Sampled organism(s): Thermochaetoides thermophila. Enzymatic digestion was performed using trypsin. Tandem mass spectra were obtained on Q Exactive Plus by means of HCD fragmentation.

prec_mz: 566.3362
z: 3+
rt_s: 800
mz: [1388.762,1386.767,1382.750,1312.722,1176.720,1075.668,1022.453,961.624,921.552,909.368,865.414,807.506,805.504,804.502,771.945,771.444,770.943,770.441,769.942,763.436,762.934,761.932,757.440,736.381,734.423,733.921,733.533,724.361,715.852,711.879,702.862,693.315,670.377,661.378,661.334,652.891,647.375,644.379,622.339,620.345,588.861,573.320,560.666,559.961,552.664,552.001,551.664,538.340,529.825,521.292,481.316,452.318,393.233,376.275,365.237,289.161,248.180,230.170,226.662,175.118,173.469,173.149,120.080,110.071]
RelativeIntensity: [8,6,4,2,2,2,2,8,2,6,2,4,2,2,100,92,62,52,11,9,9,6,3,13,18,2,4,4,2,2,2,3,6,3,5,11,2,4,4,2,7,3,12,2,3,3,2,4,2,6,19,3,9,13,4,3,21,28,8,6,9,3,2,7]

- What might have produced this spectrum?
  (+229.16)-YQTNPMK(+229.16)K(+229.16) - 0.99

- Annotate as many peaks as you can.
  230.170	intact tag
365.237	a_1
376.275	y_1
393.233	b_1
481.316	y_4++
521.292	b_2
529.825	y_5-NH3++
538.340	y_5++
560.666	prec-NH3+++
588.861	y_6++
622.339	b_3
644.379	y_7-NH3++
652.891	y_7++
733.533	y_2
736.381	b_4
961.624	y_4
1075.668	y_5
1176.720	y_6

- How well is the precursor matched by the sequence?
  The calculated value is m/z 566.3390, and the resulting error is -4.9 ppm.

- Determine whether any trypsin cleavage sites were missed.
  After K7; 1 in total.

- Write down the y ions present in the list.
  y1, y2, y4, y5, y6 and y7.